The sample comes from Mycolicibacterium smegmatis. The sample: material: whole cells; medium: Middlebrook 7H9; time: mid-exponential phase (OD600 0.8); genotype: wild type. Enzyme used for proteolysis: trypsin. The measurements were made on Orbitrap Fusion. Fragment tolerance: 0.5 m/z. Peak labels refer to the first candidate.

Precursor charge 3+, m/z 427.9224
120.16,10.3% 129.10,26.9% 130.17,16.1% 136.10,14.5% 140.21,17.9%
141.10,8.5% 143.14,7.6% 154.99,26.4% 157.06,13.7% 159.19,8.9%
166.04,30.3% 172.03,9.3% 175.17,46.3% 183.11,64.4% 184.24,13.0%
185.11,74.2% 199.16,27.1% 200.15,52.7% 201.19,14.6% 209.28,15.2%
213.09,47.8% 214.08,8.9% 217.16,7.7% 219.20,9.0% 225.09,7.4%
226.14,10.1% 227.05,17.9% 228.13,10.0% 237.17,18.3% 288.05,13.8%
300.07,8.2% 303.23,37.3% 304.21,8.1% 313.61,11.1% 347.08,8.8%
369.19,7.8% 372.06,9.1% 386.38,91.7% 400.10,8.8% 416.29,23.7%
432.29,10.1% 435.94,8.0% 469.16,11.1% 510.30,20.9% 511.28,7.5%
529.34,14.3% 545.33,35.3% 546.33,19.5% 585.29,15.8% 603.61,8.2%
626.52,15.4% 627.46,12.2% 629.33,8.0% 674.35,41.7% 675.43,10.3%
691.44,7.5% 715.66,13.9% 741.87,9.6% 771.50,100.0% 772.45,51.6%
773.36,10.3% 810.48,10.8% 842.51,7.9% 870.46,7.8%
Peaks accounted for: 175.17 y1 +R | 303.23 y2 +K | 432.29 y3 +E | 545.33 y4 +L | 674.35 y5 +E | 771.50 y6 +P | 386.38 y6++ | 870.46 y7 +V | 435.94 y7++ | 200.15 b2 +AQ | 369.19 b7++ | 183.11 b2-NH3 | 675.43 y5 iso1 | 772.45 y6 iso1
Best match: AQVLVPELEKR (0.99)
Chemical formula: C57H100N16O17
Monoisotopic mass: 1280.7452 Da
Mass error: +0.1 ppm
Bonds covered: 8 of 10
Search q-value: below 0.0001
Order taken from the database: A1-Q2, V3-L4